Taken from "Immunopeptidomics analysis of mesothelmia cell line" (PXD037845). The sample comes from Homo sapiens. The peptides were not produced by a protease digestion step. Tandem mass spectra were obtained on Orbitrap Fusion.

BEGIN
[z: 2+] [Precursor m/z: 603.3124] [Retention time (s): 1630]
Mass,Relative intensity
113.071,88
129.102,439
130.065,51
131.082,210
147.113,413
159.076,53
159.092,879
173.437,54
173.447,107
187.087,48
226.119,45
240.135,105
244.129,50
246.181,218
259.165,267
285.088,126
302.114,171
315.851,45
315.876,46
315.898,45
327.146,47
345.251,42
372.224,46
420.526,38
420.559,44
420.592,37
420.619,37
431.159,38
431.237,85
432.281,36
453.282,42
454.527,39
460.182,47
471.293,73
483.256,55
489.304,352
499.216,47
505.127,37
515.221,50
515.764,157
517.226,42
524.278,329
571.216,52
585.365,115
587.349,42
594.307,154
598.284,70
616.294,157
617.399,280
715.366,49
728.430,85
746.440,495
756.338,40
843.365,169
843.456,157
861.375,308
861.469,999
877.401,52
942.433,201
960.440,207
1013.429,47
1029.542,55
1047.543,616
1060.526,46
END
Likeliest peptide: GTWDEKGSVVK (99%)
Modified residues: none; Mass error: +1.2 ppm; Backbone bonds with an ion: 9 of 10; Species: Homo sapiens; Residues whose order the peaks leave open: G1-T2
Fragment assignments:
- y1 +K, 147.113
- y2 +V, 246.181
- y3 +V, 345.251
- y4 +S, 432.281
- y5 +G, 489.304
- y6 +K, 617.399
- y7 +E, 746.440
- y8 +D, 861.469
- y8 2+, 431.237
- y9 +W, 1047.543
- y9 2+, 524.278
- b2 +GT, 159.076
- b4 +WD, 460.182
- b8, 861.375
- b9 +V, 960.440
- y1-H2O, 129.102
- y5-H2O, 471.293
- y7-H2O, 728.430
- y8-H2O, 843.456
- y9-H2O, 1029.542
- y9-NH3 2+, 515.764
- b3-H2O, 327.146
- b5-H2O, 571.216
- b7-H2O, 756.338
- b8-H2O, 843.365
- b9-H2O, 942.433
- a2, 131.082
- precursor-H2O 2+, 594.307
- internal-GSV-H2O, 226.119
- internal-GSV, 244.129
- internal-WD, 302.114
- internal-KGSV, 372.224
- internal-WDE, 431.159
- W immonium, 159.092